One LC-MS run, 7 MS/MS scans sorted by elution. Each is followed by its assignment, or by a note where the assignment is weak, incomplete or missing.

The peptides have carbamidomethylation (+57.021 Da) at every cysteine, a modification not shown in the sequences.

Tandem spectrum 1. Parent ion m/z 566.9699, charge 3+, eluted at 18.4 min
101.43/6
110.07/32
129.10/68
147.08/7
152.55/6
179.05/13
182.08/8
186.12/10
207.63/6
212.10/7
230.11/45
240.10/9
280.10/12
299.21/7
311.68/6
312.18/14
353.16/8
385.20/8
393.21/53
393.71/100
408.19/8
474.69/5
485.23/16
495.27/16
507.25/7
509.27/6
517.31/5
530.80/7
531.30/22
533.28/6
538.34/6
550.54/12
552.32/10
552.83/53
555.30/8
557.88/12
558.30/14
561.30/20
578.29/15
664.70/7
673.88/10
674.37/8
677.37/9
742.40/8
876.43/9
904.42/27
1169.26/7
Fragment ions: 179.05 -> y1, 280.10 -> y2, 408.19 -> y3, 507.25 -> y4, 578.29 -> y5, 677.37 -> y6, 673.88 -> y12²⁺, 742.40 -> y13²⁺, 495.27 -> y13³⁺, 533.28 -> y14³⁺, 353.16 -> b3, 561.30 -> b10²⁺, 110.07 -> imm(H)
Interpretation: TNHKGEKINVAVKTC
Probability: 99%
Monoisotopic mass: 1697.8883 Da
Precursor mass error: -0.2 ppm
Bonds covered: 9 of 14
Protein's organism: Homo sapiens

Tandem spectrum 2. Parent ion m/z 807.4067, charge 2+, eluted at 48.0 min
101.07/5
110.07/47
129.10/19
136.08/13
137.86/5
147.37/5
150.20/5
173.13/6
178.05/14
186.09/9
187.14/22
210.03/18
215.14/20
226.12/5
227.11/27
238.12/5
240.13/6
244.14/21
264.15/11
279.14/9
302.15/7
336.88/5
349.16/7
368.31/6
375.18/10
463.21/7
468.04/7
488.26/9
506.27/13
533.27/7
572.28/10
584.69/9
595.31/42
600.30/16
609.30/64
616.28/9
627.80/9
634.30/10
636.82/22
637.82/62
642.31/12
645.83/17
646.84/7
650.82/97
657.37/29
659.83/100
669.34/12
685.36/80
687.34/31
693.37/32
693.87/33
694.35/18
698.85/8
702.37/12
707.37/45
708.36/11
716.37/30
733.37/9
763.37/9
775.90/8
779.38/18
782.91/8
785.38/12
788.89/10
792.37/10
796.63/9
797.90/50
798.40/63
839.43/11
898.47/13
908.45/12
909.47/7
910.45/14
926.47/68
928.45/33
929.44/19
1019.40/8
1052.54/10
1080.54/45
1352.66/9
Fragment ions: 533.27 -> y4, 687.34 -> y6, 928.45 -> y9, 244.14 -> b2, 572.28 -> b6, 685.36 -> b7, 839.43 -> b9, 926.47 -> b10, 1080.54 -> b12, 609.30 -> b13²⁺, 659.83 -> b14²⁺, 716.37 -> b15²⁺, 669.34 -> y6-H2O, 910.45 -> y9-H2O, 627.80 -> y13-H2O²⁺, 227.11 -> b2-NH3, 908.45 -> b10-H2O, 600.30 -> b13-H2O²⁺, 650.82 -> b14-H2O²⁺, 707.37 -> b15-H2O²⁺, 657.37 -> a7, 898.47 -> a10, 1052.54 -> a12, 797.90 -> parent-H2O²⁺, 187.14 -> int. TI-CO, 215.14 -> int. TI, 506.27 -> int. PGHTI, 110.07 -> imm(H), 136.08 -> imm(Y), 798.40 -> parent-H2O²⁺ 13C
Interpretation: SRPGSSIPGSPGHTIY isolated at M+1
Probability: 99%
Monoisotopic mass: 1611.8005 Da
Bonds covered: 9 of 15
Protein's organism: Homo sapiens

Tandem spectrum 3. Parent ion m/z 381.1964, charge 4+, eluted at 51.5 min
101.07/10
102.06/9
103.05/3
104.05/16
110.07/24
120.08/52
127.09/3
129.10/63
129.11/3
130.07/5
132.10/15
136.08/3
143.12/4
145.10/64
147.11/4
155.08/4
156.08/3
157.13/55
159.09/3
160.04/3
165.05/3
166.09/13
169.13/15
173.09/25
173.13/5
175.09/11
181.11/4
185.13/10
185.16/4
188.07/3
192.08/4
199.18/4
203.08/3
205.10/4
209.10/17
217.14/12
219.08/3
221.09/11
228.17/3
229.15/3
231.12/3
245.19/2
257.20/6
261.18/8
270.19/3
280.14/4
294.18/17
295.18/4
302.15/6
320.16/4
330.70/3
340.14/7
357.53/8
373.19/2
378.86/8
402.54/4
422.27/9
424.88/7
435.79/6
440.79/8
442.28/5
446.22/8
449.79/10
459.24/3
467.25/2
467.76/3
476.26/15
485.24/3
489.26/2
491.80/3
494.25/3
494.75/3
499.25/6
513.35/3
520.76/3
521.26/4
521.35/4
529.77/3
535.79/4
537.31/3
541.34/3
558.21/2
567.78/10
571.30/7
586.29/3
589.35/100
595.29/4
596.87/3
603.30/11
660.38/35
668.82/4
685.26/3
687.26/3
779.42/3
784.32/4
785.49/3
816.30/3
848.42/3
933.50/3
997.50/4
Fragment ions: 166.09 -> y1, 294.18 -> y2, 422.27 -> y3, 521.35 -> y4, 261.18 -> y4²⁺, 779.42 -> y6, 997.50 -> y8, 499.25 -> y8²⁺, 567.78 -> y9²⁺, 378.86 -> y9³⁺, 603.30 -> y10²⁺, 402.54 -> y10³⁺, 668.82 -> y11²⁺, 446.22 -> y11³⁺, 185.13 -> b2, 595.29 -> b6, 933.50 -> y8-CH4SO, 467.25 -> y8-CH4SO²⁺, 535.79 -> y9-CH4SO²⁺, 571.30 -> y10-CH4SO²⁺, 157.13 -> a2, 280.14 -> int. AHA, 340.14 -> int. MAH, 102.06 -> imm(E), 104.05 -> imm(M), 110.07 -> imm(H), 120.08 -> imm(F), 467.76 -> y8-CH4SO²⁺ 13C
Interpretation: ALMAHAM[Oxidation]EEVKKF isolated at M+1
Probability: 99%
Monoisotopic mass: 1519.7527 Da
Bonds covered: 10 of 12
Protein's organism: Homo sapiens

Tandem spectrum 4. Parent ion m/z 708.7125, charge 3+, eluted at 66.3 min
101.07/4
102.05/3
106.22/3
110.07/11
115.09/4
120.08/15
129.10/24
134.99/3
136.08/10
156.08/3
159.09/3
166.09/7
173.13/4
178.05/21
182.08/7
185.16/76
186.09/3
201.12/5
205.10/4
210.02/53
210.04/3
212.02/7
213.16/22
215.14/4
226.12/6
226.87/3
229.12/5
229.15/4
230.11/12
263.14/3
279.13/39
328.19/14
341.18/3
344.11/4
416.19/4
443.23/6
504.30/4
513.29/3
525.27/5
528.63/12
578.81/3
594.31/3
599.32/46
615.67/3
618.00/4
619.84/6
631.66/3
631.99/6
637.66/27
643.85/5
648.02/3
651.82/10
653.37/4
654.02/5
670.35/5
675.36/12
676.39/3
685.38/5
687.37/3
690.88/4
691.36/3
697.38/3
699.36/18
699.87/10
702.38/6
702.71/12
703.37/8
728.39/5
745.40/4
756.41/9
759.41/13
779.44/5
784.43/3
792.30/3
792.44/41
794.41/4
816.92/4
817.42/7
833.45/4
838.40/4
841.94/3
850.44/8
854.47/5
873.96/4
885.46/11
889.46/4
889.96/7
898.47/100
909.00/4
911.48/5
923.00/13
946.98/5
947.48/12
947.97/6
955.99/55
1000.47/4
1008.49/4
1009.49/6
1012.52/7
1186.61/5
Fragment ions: 182.08 -> y1, 279.13 -> y2, 416.19 -> y3, 685.38 -> y5, 756.41 -> y6, 885.46 -> y7, 443.23 -> y7²⁺, 1000.47 -> y8, 728.39 -> y12²⁺, 792.44 -> y13²⁺, 898.47 -> y15²⁺, 599.32 -> y15³⁺, 955.99 -> y16²⁺, 637.66 -> y16³⁺, 1012.52 -> y17²⁺, 213.16 -> b2, 328.19 -> b3, 619.84 -> b11²⁺, 854.47 -> b15²⁺, 923.00 -> b16²⁺, 889.46 -> y15-H2O²⁺, 889.96 -> y15-NH3²⁺, 946.98 -> y16-H2O²⁺, 947.48 -> y16-NH3²⁺, 675.36 -> b12-H2O²⁺, 185.16 -> a2, 702.38 -> parent-H2O³⁺, 702.71 -> parent-NH3³⁺, 173.13 -> int. IS-CO, 201.12 -> int. IS, 229.12 -> int. ID, 341.18 -> int. PDK, 504.30 -> int. LRHP, 102.05 -> imm(E), 110.07 -> imm(H), 136.08 -> imm(Y)
Interpretation: VIDPDKRISVDEALRHPY isolated at M+1
Probability: 99%
Monoisotopic mass: 2122.1171 Da
Bonds covered: 12 of 17
Protein's organism: Homo sapiens

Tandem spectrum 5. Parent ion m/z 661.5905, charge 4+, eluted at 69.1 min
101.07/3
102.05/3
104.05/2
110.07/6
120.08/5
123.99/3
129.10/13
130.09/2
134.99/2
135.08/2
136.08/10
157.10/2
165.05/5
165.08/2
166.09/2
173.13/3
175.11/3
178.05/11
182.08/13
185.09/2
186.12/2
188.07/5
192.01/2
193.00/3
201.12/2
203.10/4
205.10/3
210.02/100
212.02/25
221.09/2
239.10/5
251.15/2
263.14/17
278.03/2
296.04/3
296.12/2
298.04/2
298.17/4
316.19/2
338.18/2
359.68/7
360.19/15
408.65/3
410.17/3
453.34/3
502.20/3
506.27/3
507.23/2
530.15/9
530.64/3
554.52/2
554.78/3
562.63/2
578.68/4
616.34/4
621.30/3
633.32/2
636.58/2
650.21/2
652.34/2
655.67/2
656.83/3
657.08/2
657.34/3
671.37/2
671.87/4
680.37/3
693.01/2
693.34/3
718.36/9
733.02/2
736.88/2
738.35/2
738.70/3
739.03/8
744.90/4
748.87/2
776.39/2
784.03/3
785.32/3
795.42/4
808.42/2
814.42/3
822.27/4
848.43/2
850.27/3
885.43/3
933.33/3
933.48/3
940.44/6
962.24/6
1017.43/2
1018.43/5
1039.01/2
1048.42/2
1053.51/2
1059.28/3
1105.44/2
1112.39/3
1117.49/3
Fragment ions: 506.27 -> y4, 621.30 -> y5, 718.36 -> y6, 359.68 -> y6²⁺, 933.48 -> y8, 616.34 -> y11²⁺, 680.37 -> y12²⁺, 744.90 -> y13²⁺, 795.42 -> y14²⁺, 1039.01 -> y19²⁺, 693.01 -> y19³⁺, 738.70 -> y20³⁺, 776.39 -> y21³⁺, 203.10 -> b2, 316.19 -> b3, 940.44 -> b9, 1053.51 -> b10, 671.37 -> y12-H2O²⁺, 671.87 -> y12-NH3²⁺, 185.09 -> b2-H2O, 298.17 -> b3-H2O, 175.11 -> a2, 656.83 -> parent-H2O⁴⁺, 657.08 -> parent-NH3⁴⁺, 101.07 -> imm(Q), 102.05 -> imm(E), 104.05 -> imm(M), 110.07 -> imm(H), 657.34 -> parent-NH3⁴⁺ 13C, 693.34 -> y19³⁺ 13C, 739.03 -> y20³⁺ 13C
Interpretation: TTILHSDGDLTEQGKISKPDMSRL isolated at M+1
Probability: 99%
Monoisotopic mass: 2641.3381 Da
Bonds covered: 13 of 23
Protein's organism: Homo sapiens

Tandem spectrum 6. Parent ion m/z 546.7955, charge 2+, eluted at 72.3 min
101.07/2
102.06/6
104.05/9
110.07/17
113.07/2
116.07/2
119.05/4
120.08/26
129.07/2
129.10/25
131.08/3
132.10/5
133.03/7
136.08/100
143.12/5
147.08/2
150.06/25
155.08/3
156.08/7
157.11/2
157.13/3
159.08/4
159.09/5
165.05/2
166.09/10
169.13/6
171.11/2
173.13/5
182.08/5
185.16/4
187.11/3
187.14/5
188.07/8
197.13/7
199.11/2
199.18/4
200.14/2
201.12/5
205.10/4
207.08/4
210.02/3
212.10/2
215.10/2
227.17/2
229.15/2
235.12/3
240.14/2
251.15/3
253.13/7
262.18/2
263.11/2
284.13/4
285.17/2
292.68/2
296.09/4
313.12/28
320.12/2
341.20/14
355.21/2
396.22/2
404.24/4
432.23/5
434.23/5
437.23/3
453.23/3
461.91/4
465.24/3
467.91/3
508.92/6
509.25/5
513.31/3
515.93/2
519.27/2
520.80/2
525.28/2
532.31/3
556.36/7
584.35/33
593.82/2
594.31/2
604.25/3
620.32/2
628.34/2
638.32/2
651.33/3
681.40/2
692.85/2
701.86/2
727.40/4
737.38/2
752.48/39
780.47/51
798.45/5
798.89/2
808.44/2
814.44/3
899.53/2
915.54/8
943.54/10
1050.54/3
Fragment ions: 150.06 -> y1, 313.12 -> y2, 513.31 -> b5, 584.35 -> b6, 292.68 -> b6²⁺, 681.40 -> b7, 341.20 -> b7²⁺, 780.47 -> b8, 943.54 -> b9, 556.36 -> a6, 752.48 -> a8, 915.54 -> a9, 101.07 -> int. GA-CO, 129.07 -> int. GA, 169.13 -> int. PV-CO, 173.13 -> int. IS-CO, 187.11 -> int. SV, 197.13 -> int. PV, 201.12 -> int. IS, 104.05 -> imm(M), 136.08 -> imm(Y)
Interpretation: RISVGAPVYM
Probability: 99%
Monoisotopic mass: 1091.5798 Da
Precursor mass error: -3.0 ppm
Bonds covered: 5 of 9
Protein's organism: Homo sapiens

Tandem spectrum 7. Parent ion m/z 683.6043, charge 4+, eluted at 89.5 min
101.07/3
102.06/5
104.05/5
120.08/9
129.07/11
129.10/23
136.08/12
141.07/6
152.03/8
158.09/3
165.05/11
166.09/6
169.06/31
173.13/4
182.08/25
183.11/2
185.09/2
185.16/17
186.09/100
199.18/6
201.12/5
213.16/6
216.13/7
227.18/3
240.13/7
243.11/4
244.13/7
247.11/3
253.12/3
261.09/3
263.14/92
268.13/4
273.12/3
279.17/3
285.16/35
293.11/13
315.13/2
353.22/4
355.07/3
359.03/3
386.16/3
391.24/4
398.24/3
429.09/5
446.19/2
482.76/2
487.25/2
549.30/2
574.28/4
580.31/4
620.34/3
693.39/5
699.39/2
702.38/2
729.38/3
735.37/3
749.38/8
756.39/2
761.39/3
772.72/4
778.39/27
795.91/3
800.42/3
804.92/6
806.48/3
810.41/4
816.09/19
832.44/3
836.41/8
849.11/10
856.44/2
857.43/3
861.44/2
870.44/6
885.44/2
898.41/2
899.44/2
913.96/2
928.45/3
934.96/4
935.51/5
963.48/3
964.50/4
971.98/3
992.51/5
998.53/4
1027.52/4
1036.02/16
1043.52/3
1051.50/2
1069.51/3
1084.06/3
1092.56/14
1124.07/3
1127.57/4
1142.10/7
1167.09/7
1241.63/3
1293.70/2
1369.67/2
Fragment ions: 166.09 -> y1, 263.14 -> y2, 391.24 -> y3, 549.30 -> y5, 620.34 -> y6, 735.37 -> y7, 836.41 -> y8, 964.50 -> y9, 482.76 -> y9²⁺, 1092.56 -> y10, 749.38 -> y20³⁺, 1167.09 -> y21²⁺, 778.39 -> y21³⁺, 816.09 -> y22³⁺, 849.11 -> y23³⁺, 186.09 -> b2, 285.16 -> b3, 398.24 -> b4, 998.53 -> b18²⁺, 169.06 -> b2-NH3, 268.13 -> b3-NH3, 158.09 -> a2, 173.13 -> int. IS-CO, 183.11 -> int. IS-H2O, 185.16 -> int. VI-CO, 201.12 -> int. IS, 213.16 -> int. VI, 216.13 -> int. SK, 243.11 -> int. NQ, 273.12 -> int. SGQ, 315.13 -> int. GQE, 101.07 -> imm(Q), 102.06 -> imm(E), 120.08 -> imm(F)
Interpretation: GQVISGQEVVREIENQKTDAASKPF isolated at M+1
Probability: 65%
Alternatives: GQVISGQEVVREIEN[Deamidated]QKTDAASKPF, probability 15%; GQVISGQ[Deamidated]EVVREIENQKTDAASKPF, probability 15%
Protein's organism: Homo sapiens

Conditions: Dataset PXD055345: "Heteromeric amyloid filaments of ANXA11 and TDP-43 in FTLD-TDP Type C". Sample origin: Homo sapiens. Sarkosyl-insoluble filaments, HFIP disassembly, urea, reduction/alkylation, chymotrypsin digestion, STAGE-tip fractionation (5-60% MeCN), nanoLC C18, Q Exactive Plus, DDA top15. Experimental condition: material: prefrontal cortex, sarkosyl-insoluble filament extract; clinical group: FTLD-TDP type C; extract: sarkosyl-insoluble, chymotrypsin digest; fraction: 4. Peptides were generated by digestion with chymotrypsin. The mass spectrometer used was Q Exactive Plus, with HCD as the fragmentation method.